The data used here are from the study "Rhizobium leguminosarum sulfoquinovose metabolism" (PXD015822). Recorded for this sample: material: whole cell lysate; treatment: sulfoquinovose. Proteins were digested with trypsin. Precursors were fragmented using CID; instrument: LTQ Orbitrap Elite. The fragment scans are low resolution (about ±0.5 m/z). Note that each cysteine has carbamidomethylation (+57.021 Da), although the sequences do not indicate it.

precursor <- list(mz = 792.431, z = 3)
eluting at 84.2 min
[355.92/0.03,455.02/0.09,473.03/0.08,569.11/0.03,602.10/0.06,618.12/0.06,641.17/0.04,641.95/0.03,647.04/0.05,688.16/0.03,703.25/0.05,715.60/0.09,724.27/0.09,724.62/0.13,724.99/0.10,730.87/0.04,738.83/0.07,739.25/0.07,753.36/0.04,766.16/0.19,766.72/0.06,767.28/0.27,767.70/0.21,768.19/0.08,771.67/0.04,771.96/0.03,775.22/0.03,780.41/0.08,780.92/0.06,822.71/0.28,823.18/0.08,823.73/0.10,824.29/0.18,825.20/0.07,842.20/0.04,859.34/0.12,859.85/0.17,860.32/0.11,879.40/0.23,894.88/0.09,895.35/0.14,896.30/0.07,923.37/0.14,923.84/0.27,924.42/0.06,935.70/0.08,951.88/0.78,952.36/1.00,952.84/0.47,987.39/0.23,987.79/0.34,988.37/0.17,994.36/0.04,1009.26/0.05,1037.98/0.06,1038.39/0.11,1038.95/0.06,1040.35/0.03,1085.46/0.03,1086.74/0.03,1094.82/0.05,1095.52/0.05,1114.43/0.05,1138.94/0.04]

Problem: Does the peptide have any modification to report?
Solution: No modifications to list.

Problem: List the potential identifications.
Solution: VSNTAGGAALGALGGALVGVAVGGGGHGK, 0.99

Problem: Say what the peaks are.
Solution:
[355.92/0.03 ?,455.02/0.09 ?,473.03/0.08 ?,569.11/0.03 ?,602.10/0.06 ?,618.12/0.06 ?,641.17/0.04 ?,641.95/0.03 ?,647.04/0.05 y16++,688.16/0.03 ?,703.25/0.05 ?,715.60/0.09 ?,724.27/0.09 ?,724.62/0.13 ?,724.99/0.10 ?,730.87/0.04 ?,738.83/0.07 y18++,739.25/0.07 ?,753.36/0.04 ?,766.16/0.19 ?,766.72/0.06 ?,767.28/0.27 y19++,767.70/0.21 ?,768.19/0.08 ?,771.67/0.04 ?,771.96/0.03 ?,775.22/0.03 ?,780.41/0.08 ?,780.92/0.06 ?,822.71/0.28 ?,823.18/0.08 ?,823.73/0.10 ?,824.29/0.18 y20++ or b10-H2O,825.20/0.07 ?,842.20/0.04 ?,859.34/0.12 ?,859.85/0.17 y21++,860.32/0.11 ?,879.40/0.23 ?,894.88/0.09 y22++ or b22-H2O++,895.35/0.14 ?,896.30/0.07 ?,923.37/0.14 y23++ or b23-H2O++,923.84/0.27 ?,924.42/0.06 ?,935.70/0.08 ?,951.88/0.78 y24++ or b24-H2O++,952.36/1.00 ?,952.84/0.47 ?,987.39/0.23 ?,987.79/0.34 y25++,988.37/0.17 ?,994.36/0.04 ?,1009.26/0.05 ?,1037.98/0.06 ?,1038.39/0.11 y26++,1038.95/0.06 ?,1040.35/0.03 ?,1085.46/0.03 ?,1086.74/0.03 ?,1094.82/0.05 ?,1095.52/0.05 ?,1114.43/0.05 ?,1138.94/0.04 ?]

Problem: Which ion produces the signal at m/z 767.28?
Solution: The peak at m/z 767.28 is y19++: the last 19 residues (GALGGALVGVAVGGGGHGK), charge 2+.